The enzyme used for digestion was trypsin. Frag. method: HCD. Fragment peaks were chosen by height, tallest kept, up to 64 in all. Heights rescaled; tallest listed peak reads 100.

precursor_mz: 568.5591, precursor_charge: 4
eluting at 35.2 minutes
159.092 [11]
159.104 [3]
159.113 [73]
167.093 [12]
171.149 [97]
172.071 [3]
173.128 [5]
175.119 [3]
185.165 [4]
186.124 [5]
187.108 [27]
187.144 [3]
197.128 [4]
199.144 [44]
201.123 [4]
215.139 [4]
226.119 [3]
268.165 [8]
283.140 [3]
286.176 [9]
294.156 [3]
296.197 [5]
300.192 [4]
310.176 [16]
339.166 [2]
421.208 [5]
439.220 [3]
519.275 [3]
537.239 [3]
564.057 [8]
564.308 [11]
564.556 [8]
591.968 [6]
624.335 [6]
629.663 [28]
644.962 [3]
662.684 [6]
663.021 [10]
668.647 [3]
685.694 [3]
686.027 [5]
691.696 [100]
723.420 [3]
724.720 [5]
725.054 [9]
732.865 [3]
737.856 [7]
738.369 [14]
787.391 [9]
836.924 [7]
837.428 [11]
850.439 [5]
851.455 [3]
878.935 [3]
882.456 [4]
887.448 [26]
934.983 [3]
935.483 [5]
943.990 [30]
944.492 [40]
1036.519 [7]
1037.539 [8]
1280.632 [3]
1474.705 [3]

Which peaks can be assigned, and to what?
310.176 -> y2+ | 439.220 -> y3+ | 624.335 -> y5+ | 851.455 -> y7+ | 1037.539 -> y8+ | 519.275 -> y8++ | 1280.632 -> y10+ | 1474.705 -> y11+ | 737.856 -> y11++ | 787.391 -> y12++ | 836.924 -> y13++ | 887.448 -> y14++ | 591.968 -> y14+++ | 943.990 -> y15++ | 629.663 -> y15+++ | 662.684 -> y16+++ | 691.696 -> y17+++ | 724.720 -> y18+++ | 199.144 -> b2+ | 286.176 -> b3+ | 421.208 -> y3-H2O+ | 878.935 -> y14-NH3++ | 934.983 -> y15-H2O++ | 935.483 -> y15-NH3++ | 268.165 -> b3-H2O+ | 171.149 -> a2+ | 564.057 -> p-H2O++++ | 159.113 -> internal-VS-CO | 172.071 -> internal-NG | 173.128 -> internal-TV-CO | 186.124 -> internal-GK | 187.108 -> internal-VS | 187.144 -> internal-LT-CO | 197.128 -> internal-LT-H2O | 201.123 -> internal-TV | 215.139 -> internal-LT | 294.156 -> internal-VH[Carbamidomethyl] | 300.192 -> internal-SVL | 537.239 -> internal-VH[Carbamidomethyl]QD | 159.092 -> W immonium | 564.308 -> p-H2O++++ M+1 | 564.556 -> p-H2O++++ M+2 | 663.021 -> y16+++ M+1 | 725.054 -> y18+++ M+1 | 837.428 -> y13++ M+1 | 944.492 -> y15++ M+1

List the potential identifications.
VVSVLTVVH[Carbamidomethyl]QDWLNGKEYK (prob. 0.85) or something else (prob. 0.15)

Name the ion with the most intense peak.
Peak at m/z 691.696, assigned y17+++: the last 17 residues (SVLTVVHQDWLNGKEYK), charge 3+.

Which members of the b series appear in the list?
b2 and b3.